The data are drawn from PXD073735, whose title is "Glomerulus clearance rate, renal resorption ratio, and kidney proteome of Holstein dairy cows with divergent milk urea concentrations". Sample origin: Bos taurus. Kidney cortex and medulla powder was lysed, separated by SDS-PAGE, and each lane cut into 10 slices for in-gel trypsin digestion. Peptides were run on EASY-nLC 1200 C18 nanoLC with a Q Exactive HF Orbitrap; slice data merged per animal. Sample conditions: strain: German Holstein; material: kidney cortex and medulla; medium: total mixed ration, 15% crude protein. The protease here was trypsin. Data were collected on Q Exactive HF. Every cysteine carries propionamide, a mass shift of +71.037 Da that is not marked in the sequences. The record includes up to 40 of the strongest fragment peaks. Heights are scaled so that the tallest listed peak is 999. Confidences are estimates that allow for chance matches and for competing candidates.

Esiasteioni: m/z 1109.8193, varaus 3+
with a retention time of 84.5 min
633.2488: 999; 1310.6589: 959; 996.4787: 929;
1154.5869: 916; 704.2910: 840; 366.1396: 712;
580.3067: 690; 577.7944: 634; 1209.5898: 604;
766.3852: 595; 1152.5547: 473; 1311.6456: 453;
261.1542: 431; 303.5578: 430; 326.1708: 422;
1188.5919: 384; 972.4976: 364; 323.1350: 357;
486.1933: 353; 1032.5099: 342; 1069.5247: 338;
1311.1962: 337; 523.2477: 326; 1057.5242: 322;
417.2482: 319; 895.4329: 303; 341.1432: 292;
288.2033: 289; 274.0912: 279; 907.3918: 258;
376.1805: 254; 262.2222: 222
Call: VN(-nh3)GSYEALSGGSTSEGFEDFTGGVTEWYELR
Confidence: 0.35
Measured neutral mass: 3326.436 Da
Peak assignments: 288.20 = y2, 323.14 = b4-H2O, 341.14 = b4, 417.25 = y3, 486.19 = b5-H2O, 580.31 = y4, 633.25 = b6, 704.29 = b7, 766.39 = y5, 895.43 = y6, 996.48 = y7, 1152.55 = y9, 1209.59 = y10, 1310.66 = y11